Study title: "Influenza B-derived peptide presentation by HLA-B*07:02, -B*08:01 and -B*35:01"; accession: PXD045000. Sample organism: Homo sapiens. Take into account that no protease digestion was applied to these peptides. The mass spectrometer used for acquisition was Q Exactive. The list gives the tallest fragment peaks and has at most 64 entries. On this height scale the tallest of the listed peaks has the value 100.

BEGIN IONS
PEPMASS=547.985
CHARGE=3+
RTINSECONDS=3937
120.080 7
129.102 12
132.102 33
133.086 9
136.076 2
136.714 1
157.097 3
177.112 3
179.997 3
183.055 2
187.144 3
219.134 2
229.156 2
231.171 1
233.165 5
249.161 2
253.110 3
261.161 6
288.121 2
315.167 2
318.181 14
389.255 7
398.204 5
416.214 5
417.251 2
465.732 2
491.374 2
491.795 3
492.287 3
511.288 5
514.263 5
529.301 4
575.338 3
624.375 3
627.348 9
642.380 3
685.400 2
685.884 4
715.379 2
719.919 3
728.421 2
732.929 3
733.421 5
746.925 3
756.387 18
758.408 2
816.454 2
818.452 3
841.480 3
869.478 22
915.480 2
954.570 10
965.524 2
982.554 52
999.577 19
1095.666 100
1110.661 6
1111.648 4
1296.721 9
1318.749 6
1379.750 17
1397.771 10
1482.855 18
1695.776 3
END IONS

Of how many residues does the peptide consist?
Length: 14 residues.

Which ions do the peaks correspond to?
132.102 is y1 +L, 514.263 is b4, 627.348 is b5 +I, 756.387 is b6 +E, 869.478 is b7 +L, 982.554 is b8 +L, 1110.661 is b9 +K, 1296.721 is b11 +GE, 1397.771 is b12 +T, 642.380 is y6-18, 1111.648 is y10-17, 965.524 is b8-17, 575.338 is b10-18^2, 1379.750 is b12-18, 746.925 is b13-18^2, 841.480 is a7, 954.570 is a8, 288.121 is internal GET, 315.167 is internal KGE, 416.214 is internal KGET

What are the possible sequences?
DRLEIELLKGETIL, 0.99

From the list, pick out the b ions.
b4, b5, b6, b7, b8, b9, b11 and b12.

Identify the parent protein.
Vascular cell adhesion protein 1 (VCAM1, P19320), residues 434 to 447.